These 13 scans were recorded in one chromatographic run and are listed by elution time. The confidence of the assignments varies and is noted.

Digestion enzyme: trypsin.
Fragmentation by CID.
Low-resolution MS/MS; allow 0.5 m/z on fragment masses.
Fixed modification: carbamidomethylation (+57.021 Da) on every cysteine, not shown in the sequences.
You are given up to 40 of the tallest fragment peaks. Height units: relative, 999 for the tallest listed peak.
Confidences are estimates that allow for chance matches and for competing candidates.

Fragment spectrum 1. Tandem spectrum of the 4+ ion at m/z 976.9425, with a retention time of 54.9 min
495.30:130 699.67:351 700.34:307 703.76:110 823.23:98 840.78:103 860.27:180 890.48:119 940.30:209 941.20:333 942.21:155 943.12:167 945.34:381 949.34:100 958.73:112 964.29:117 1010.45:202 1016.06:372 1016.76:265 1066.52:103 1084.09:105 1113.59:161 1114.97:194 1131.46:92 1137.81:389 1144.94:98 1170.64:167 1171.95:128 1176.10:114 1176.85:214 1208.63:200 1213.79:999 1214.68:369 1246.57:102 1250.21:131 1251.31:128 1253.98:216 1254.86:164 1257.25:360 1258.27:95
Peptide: HEIDSYDDRFQSADATGQELLDGNHEASEEIREK
Est. probability: 90%
Explained intensity: 36%
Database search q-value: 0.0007
Assignments:
b4	495.30
b11(2+)	703.76
b7	860.27
y7	890.48
y27(3+)	1016.06
y20(2+) or b9-18	1113.59
b9	1131.46
y30(3+)	1137.81
y31(3+)	1176.10
y32(3+)	1213.79
y23(2+)	1250.21
b22(2+) or b33(3+)	1253.98

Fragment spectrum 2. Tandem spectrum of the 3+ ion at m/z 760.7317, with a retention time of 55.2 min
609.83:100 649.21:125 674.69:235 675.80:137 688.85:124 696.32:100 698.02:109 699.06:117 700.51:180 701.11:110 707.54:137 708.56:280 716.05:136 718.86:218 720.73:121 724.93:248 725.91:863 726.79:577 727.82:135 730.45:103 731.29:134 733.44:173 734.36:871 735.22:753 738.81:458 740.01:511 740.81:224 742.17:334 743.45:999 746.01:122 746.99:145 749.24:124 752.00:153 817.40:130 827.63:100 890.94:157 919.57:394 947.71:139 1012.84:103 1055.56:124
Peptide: MDILPYLHMSHGKCPLLVR
Est. probability: 90%
Explained intensity: 5%
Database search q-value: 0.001
Assignments:
b6	733.44
b15(2+)	890.94
b16(2+)	947.71

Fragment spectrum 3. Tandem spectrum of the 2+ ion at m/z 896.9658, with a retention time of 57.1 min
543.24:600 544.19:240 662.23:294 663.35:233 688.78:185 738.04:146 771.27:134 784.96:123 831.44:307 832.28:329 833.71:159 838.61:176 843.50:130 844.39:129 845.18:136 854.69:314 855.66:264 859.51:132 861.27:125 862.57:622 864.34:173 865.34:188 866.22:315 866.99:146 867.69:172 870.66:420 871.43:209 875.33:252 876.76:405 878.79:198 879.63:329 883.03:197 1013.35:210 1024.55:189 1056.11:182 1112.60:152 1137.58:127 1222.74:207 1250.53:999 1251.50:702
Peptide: (-17.03)-QHEVFERDIIPLGEK
Est. probability: 60%
Assignments:
y5	543.24
y5 iso1	544.19
b8	1024.55
b9	1137.58
b10	1250.53
b10 iso1	1251.50

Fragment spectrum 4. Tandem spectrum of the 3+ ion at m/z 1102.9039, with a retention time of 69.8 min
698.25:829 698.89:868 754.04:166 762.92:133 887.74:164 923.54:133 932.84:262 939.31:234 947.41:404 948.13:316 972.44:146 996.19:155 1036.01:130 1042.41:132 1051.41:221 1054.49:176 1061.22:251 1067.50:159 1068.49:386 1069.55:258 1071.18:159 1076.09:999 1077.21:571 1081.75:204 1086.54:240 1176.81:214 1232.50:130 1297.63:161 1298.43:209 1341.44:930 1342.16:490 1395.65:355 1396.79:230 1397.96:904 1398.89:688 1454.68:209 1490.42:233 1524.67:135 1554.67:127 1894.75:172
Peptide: QAEAILSNQEYTLAHLEPPDSLAAAEAGIRK
Est. probability: 90%
Explained intensity: 50%
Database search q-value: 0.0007
Assignments:
y14(2+)	698.25
y15-18(2+)	754.04
y15(2+)	762.92
y17(2+)	887.74
y18(2+)	923.54
b17-18(2+)	947.41
b18-18(2+)	996.19
b10-17	1067.50
y11-18	1068.49
y11-18 iso1	1069.55
y11	1086.54
y22(2+)	1176.81
y24(2+)	1297.63
y13	1298.43
y25(2+)	1341.44
y14	1395.65
y14 iso1	1396.79
y26(2+)	1397.96
y27(2+)	1454.68
y15	1524.67
y29(2+)	1554.67

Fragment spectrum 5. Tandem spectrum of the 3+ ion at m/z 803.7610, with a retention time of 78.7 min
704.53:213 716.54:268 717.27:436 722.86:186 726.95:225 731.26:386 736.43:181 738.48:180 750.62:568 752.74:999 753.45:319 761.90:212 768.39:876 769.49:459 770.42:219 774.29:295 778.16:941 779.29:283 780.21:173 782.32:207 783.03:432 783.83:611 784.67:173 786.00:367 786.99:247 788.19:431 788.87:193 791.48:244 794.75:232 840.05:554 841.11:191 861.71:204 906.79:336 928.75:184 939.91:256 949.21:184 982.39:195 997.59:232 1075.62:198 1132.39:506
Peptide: RHENSSLVQAVCALLNSGGGVIK
Est. probability: 90%
Explained intensity: 20%
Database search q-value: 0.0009
Assignments:
b13(2+)	726.95
y8	731.26
b14(2+)	783.83
b15(2+)	840.05
b19(2+)	997.59
b21(2+)	1075.62
b22(2+)	1132.39

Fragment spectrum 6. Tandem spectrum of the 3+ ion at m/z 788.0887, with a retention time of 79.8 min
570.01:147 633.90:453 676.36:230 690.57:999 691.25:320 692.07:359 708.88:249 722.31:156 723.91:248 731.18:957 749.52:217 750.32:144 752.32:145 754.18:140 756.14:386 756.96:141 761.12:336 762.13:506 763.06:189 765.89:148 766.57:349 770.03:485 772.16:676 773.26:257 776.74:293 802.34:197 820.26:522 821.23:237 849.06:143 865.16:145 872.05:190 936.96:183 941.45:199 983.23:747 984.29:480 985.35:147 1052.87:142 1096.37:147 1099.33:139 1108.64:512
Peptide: KLLVDSQLLQQLYQDSDDLK
Est. probability: 90%
Explained intensity: 43%
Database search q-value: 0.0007
Assignments:
b10(2+)	570.01
b11(2+)	633.90
b12(2+)	690.57
y6	692.07
b13(2+)	772.16
y7	820.26
y7 iso1	821.23
b16(2+)	936.96
y8	983.23
y8 iso1	984.29
y9	1096.37
b19(2+)	1108.64

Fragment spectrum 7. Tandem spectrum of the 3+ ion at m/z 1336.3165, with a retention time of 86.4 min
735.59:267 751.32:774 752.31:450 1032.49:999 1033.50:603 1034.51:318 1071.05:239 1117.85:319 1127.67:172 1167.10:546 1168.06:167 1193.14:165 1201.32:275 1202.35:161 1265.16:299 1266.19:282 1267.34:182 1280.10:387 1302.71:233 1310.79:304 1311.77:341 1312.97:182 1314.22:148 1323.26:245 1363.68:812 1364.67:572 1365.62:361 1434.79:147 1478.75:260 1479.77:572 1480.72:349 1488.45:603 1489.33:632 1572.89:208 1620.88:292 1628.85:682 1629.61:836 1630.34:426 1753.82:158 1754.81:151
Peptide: YLNQDYETLRNECLEAGALFQDPSFPALPSSLGYK
Est. probability: 90%
Explained intensity: 43%
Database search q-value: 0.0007
Assignments:
y7	751.32
y7 iso1	752.31
y10	1032.49
b18(2+) or y29(3+)	1071.05
b19(2+)	1127.67
b20(2+)	1201.32
b21(2+)	1265.16
y13	1363.68
y13 iso1	1364.67
y14	1478.75
b25(2+)	1488.45
b28(2+)	1628.85
y16	1753.82
y16 iso1	1754.81

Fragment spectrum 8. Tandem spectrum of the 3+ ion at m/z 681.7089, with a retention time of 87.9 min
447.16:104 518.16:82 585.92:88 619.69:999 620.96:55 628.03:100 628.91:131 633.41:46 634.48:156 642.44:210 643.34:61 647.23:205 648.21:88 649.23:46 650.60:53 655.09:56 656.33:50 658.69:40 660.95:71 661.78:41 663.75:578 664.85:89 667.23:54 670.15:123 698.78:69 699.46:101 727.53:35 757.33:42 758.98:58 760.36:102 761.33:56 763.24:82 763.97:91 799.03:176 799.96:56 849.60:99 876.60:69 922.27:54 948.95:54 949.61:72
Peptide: LSEVANLWKELLEATAQK
Est. probability: 99%
Explained intensity: 29%
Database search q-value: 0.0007
Assignments:
y4	447.16
y5	518.16
b10(2+)	585.92
b11(2+)	642.44
y6	647.23
y6 iso1	648.21
y11(2+)	658.69
b12(2+)	698.78
y7	760.36
y7 iso1	761.33
b14(2+) or y14-18(2+)	799.03
b15(2+)	849.60
b17(2+)	948.95

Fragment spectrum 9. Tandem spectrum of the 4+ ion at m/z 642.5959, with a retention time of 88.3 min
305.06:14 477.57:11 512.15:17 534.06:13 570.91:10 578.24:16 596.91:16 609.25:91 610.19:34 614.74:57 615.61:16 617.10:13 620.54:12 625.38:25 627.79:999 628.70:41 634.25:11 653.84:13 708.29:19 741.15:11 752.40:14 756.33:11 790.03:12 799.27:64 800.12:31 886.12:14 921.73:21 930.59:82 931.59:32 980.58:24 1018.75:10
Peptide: TAEAVHFATLLYKELTAVPYMAK
Est. probability: 90%
Explained intensity: 10%
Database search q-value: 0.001
Assignments:
y5 or b6	609.25
b17(2+)	930.59

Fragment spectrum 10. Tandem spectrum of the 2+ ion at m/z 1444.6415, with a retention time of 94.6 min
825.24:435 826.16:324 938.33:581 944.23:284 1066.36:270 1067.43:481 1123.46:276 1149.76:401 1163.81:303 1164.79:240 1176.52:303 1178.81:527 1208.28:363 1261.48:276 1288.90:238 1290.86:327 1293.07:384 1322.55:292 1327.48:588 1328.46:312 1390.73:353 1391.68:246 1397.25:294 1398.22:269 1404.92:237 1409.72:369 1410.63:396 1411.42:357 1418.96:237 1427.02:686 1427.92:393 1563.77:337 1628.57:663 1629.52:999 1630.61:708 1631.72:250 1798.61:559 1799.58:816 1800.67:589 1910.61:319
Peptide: STDYANFYQGLWDCTGALSDELSFK
Est. probability: 90%
Explained intensity: 25%
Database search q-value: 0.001
Assignments:
y7	825.24
y8	938.33
b8-18	944.23
y10	1066.36
y22(2+)	1293.07
y12	1327.48
y12 iso1	1328.46
y14	1628.57
y16	1798.61

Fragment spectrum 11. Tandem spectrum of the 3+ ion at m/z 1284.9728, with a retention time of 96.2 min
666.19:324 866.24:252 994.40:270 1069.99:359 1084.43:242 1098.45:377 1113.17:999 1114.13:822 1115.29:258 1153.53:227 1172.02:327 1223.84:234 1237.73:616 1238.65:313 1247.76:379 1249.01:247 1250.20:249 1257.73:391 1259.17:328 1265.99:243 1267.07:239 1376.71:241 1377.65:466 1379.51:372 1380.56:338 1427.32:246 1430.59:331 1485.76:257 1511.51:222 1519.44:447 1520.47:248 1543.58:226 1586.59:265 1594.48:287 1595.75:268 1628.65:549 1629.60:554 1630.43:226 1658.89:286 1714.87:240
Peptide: DLEDETLWVEERLPLAQSADYGTNLQTVQLFMK
Est. probability: 90%
Explained intensity: 51%
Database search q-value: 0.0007
Assignments:
y5	666.19
y7	866.24
y8	994.40
y28(3+) or b9-17	1084.43
b19(2+)	1098.45
y20(2+)	1113.17
b21(2+)	1237.73
y22(2+)	1247.76
b22(2+)	1265.99
y24(2+)	1376.71
y12	1379.51
y12 iso1	1380.56
b25(2+)	1430.59
y26(2+)	1519.44
b28(2+)	1594.48
b13	1628.65
b13 iso1	1629.60
b30(2+)	1714.87

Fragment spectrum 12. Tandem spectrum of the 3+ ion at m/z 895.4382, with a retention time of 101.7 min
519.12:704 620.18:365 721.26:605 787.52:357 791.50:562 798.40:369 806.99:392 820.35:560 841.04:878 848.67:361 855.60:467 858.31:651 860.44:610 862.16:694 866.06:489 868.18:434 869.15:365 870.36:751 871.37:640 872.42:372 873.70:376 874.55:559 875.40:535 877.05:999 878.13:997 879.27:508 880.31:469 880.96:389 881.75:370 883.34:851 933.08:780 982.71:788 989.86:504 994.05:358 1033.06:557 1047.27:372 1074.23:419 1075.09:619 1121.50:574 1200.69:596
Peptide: IDSIVGLEEEAQSFAQFVTTGESAR
Est. probability: 60%
Assignments:
y5	519.12
y6	620.18
y7	721.26
y8	820.35
b17(2+)	933.08
b18(2+)	982.71
y18(2+)	994.05
b19(2+)	1033.06

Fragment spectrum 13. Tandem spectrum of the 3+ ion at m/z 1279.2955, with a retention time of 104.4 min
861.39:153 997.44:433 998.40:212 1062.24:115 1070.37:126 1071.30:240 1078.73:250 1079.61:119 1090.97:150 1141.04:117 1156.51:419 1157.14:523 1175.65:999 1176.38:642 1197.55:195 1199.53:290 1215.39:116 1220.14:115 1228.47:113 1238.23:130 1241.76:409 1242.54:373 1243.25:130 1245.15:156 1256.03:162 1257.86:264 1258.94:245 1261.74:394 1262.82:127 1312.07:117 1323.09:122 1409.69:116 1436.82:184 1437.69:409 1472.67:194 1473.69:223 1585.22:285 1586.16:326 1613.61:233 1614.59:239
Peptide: (+42.01)-AGAAGPGSGPGAAGGDGDDSLYPIAVLIDELRNEDVQLR
Est. probability: 60%
Assignments:
y17(2+)	997.44
y18(2+) or b15	1078.73
y34(3+)	1156.51
y35(3+) or b16-18	1175.65
y38(3+)	1241.76
y26(2+)	1436.82
y27(2+)	1472.67
y30(2+)	1585.22
y31(2+)	1613.61